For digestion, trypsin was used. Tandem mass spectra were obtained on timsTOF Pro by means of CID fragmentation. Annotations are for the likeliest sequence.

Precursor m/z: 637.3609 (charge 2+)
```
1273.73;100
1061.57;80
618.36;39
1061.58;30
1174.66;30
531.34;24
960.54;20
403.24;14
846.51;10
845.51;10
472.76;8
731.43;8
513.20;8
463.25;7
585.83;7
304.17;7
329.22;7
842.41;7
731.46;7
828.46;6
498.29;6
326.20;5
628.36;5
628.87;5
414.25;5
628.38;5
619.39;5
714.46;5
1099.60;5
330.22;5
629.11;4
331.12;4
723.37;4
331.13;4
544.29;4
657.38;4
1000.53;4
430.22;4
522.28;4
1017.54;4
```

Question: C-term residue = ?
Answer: Arginine, symbol R.

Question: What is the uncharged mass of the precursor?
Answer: Subtract 1.00728 from the m/z and multiply the result by 2: 1272.707 Da.

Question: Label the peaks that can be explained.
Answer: 304.17 is y(2) +ER | 403.24 is y(3) +V | 531.34 is y(4) +K | 618.36 is y(5) +S | 731.43 is y(6) +L | 845.51 is y(7) +N | 960.54 is y(8) +D | 1061.57 is y(9) +T | 1174.66 is y(10) +I | 1099.60 is b(10) | 828.46 is y(7)-NH3 | 414.25 is y(7)-H2O^2 | 522.28 is y(9)-H2O^2 | 628.36 is precursor-H2O^2 | 329.22 is int(LSK) | 846.51 is y(7)+i

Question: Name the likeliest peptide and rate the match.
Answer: VITDNLSKVER, 0.99

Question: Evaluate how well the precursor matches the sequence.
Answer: The computed m/z is 637.3592; the error is therefore +2.7 ppm.

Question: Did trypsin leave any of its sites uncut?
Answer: Yes: after K8 (1 in all).

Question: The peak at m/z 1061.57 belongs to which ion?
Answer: The signal at m/z 1061.57 corresponds to y(9), namely the last 9 residues (TDNLSKVER), charge 1+.